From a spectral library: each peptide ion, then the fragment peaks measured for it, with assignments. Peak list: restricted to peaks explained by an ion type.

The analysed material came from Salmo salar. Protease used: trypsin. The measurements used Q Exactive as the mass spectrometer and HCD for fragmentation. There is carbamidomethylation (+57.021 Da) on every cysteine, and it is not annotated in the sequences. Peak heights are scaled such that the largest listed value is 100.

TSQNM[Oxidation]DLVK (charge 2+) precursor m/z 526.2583
101.071,47.1 [imm Q]; 129.102,42.7 [y1-H2O]; 130.086,56.1 [y1-NH3]; 147.113,100.0 [y1]; 161.092,95.2 [a2];
171.076,14.0 [b2-H2O]; 188.102,5.5 [internal-SQ-CO]; 189.087,43.8 [b2]; 198.087,11.3 [internal-SQ-H2O]; 201.123,4.4 [internal-DL-CO];
216.098,22.8 [internal-SQ]; 228.170,2.8 [y2-H2O]; 229.118,5.3 [internal-DL]; 243.110,4.6 [internal-QN]; 246.181,40.2 [y2];
262.085,10.6 [internal-NM[Oxidation]]; 299.134,7.2 [b3-H2O]; 359.264,20.5 [y3]; 376.155,5.4 [internal-M[Oxidation]DL]; 377.113,11.9 [internal-NM[Oxidation]D];
423.211,23.5 [y7-H2O++]; 432.221,4.3 [y7++]; 467.225,7.5 [y8-NH3++]; 474.291,16.2 [y4]; 475.734,8.6 [y8++];
490.193,12.1 [internal-NM[Oxidation]DL]; 517.251,4.1 [p-H2O++]; 557.326,6.7 [y5-CH4SO]; 621.326,12.0 [y5]; 671.372,27.4 [y6-CH4SO];
693.247,3.8 [b6]; 718.338,6.9 [y6-NH3]; 735.368,50.6 [y6]; 845.411,7.4 [y7-H2O]; 846.403,19.2 [y7-NH3];
863.427,16.3 [y7]; 886.465,9.3 [y8-CH4SO]; 950.457,10.0 [y8]
Confidence in the match: 99%

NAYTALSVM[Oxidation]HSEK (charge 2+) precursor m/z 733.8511
110.072,10.2 [imm H]; 129.102,13.3 [y1-H2O]; 130.086,5.1 [y1-NH3]; 136.076,100.0 [imm Y]; 147.113,10.0 [y1];
158.093,78.2 [a2]; 173.128,4.1 [internal-LS-CO]; 186.087,63.7 [b2]; 201.124,4.7 [internal-LS]; 225.098,4.2 [internal-HS];
235.107,4.9 [internal-AY]; 237.123,9.1 [internal-YT-CO]; 247.108,10.0 [internal-YT-H2O]; 265.119,14.8 [internal-YT]; 318.146,17.7 [internal-AYT-H2O];
331.141,11.7 [b3-H2O]; 332.123,8.1 [b3-NH3]; 334.143,4.5 [internal-SVM[Oxidation]]; 336.155,9.8 [internal-AYT]; 349.150,56.4 [b3];
363.187,13.9 [y3]; 432.188,12.5 [b4-H2O]; 450.197,12.0 [b4]; 482.234,6.4 [y4-H2O]; 500.245,17.5 [y4];
503.224,8.2 [b5-H2O]; 509.253,5.5 [y9++]; 521.230,5.6 [b5]; 583.280,10.2 [y5-CH4SO]; 641.304,7.2 [y11++];
647.284,19.5 [y5]; 682.345,6.1 [y6-CH4SO]; 746.354,7.7 [y6]; 769.385,19.6 [y7-CH4SO]; 815.366,5.9 [y7-H2O];
833.384,40.9 [y7]; 882.464,18.7 [y8-CH4SO]; 946.464,23.4 [y8]; 953.499,14.1 [y9-CH4SO]; 1017.497,25.4 [y9];
1118.546,20.3 [y10]; 1281.601,5.5 [y11]
Confidence in the match: 99%

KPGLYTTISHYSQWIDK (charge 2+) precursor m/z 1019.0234
101.071,19.1 [imm Q]; 110.072,38.3 [imm H]; 129.102,100.0 [y1-H2O]; 130.086,30.3 [y1-NH3]; 136.076,46.4 [imm Y];
147.113,63.8 [y1]; 159.092,48.1 [imm W]; 209.129,31.7 [b2-NH3]; 226.154,65.9 [b2]; 262.139,72.4 [y2];
268.166,83.7 [internal-PGL]; 375.224,54.3 [y3]; 379.159,13.4 [internal-YSQ]; 396.261,31.7 [b4]; 431.226,17.3 [internal-PGLY];
541.292,15.4 [b10-NH3++]; 549.802,15.1 [b10++]; 559.329,23.5 [b5]; 561.304,63.4 [y4]; 631.330,22.8 [b11++];
665.837,17.3 [b12-H2O++]; 674.837,17.1 [b12++]; 729.871,36.8 [b13-H2O++]; 738.883,60.5 [b13++]; 776.394,36.4 [y6];
823.391,19.3 [b14-NH3++]; 831.914,66.1 [b14++]; 874.495,23.9 [b8]; 888.454,25.4 [b15++]; 906.456,15.6 [y15++];
939.445,45.2 [y7]; 945.966,55.1 [b16++]; 954.969,52.9 [y16++]; 1010.021,61.8 [p-H2O++]; 1010.505,46.0 [p-NH3++];
1098.582,23.2 [b10]; 1163.538,46.4 [y9]
Confidence in the match: 99%

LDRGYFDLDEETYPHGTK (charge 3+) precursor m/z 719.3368
102.055,47.0 [imm E]; 110.072,11.6 [imm H]; 120.081,39.8 [imm F]; 129.102,17.3 [y1-H2O]; 130.087,16.9 [y1-NH3];
136.076,84.6 [imm Y]; 147.112,19.8 [y1]; 201.123,21.4 [a2]; 203.102,3.8 [internal-ET-CO]; 207.124,10.4 [internal-PH-CO];
213.087,9.1 [internal-ET-H2O]; 217.082,13.5 [internal-DE-CO]; 221.623,4.0 [b4++]; 229.119,22.2 [b2]; 231.099,6.2 [internal-ET];
235.120,20.3 [internal-PH]; 241.081,4.7 [internal-EE-H2O]; 245.077,23.5 [internal-DE]; 248.161,6.6 [y2]; 259.093,8.4 [internal-EE];
263.102,13.3 [internal-FD]; 270.149,7.8 [y5++]; 287.172,5.5 [y3-H2O]; 292.141,4.1 [internal-PHG]; 296.134,5.1 [internal-HGT];
305.182,41.7 [y3]; 344.145,4.5 [internal-DLD]; 351.683,5.3 [y6++]; 385.219,6.4 [b3]; 393.189,8.2 [internal-PHGT];
424.230,5.3 [b4-H2O]; 434.202,19.4 [b7++]; 442.241,24.7 [b4]; 457.720,6.4 [y8-H2O++]; 490.745,5.8 [b8++];
521.282,19.3 [y5-H2O]; 522.239,3.9 [y9-H2O++]; 539.294,100.0 [y5]; 548.256,9.3 [b9++]; 577.309,7.7 [a5];
605.304,22.3 [b5]; 702.355,16.8 [y6]; 752.371,23.7 [b6]; 803.403,33.0 [y7]; 867.398,96.9 [b7];
914.432,9.4 [y8-H2O]; 915.421,4.3 [y8-NH3]; 926.415,4.2 [b15++]; 932.441,16.3 [y8]; 980.485,15.5 [b8];
1043.479,6.2 [y9-H2O]; 1061.484,9.2 [y9]; 1095.505,28.4 [b9]; 1176.510,9.1 [y10]; 1224.549,5.5 [b10];
1353.585,6.8 [b11]
Confidence in the match: 99%

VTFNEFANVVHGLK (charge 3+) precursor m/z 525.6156
102.055,5.5 [imm E]; 110.072,5.0 [imm H]; 120.081,100.0 [imm F]; 129.102,8.5 [y1-H2O]; 130.086,5.6 [y1-NH3];
147.113,16.5 [y1]; 173.129,45.3 [a2]; 183.112,6.2 [b2-H2O]; 186.088,3.0 [internal-AN]; 186.125,3.2 [internal-NV-CO];
195.088,5.7 [internal-HG]; 201.123,17.4 [b2]; 214.118,3.9 [internal-NV]; 216.098,7.6 [internal-NE-CO]; 221.128,24.9 [internal-TF-CO];
226.081,7.9 [internal-NE-H2O]; 231.113,5.4 [internal-TF-H2O]; 234.124,3.1 [internal-FN-CO]; 237.134,4.5 [internal-VH]; 244.092,12.9 [internal-NE];
249.123,8.8 [internal-TF]; 260.198,3.0 [y2]; 262.119,18.5 [internal-FN]; 285.157,2.8 [internal-ANV]; 294.155,3.2 [internal-VHG];
308.172,3.9 [internal-HGL]; 317.218,19.4 [y3]; 330.182,4.1 [b3-H2O]; 333.157,2.5 [internal-FAN]; 391.157,15.6 [internal-FNE];
419.248,3.8 [y8++]; 454.277,32.5 [y4]; 548.302,3.0 [y10-H2O++]; 553.345,16.8 [y5]; 573.264,2.9 [b5-H2O];
614.321,6.2 [y11++]; 652.412,9.2 [y6]; 766.458,17.9 [y7]; 837.495,23.1 [y8]; 984.563,17.7 [y9];
1113.592,8.3 [y10]; 1227.651,4.3 [y11]
Confidence in the match: 99%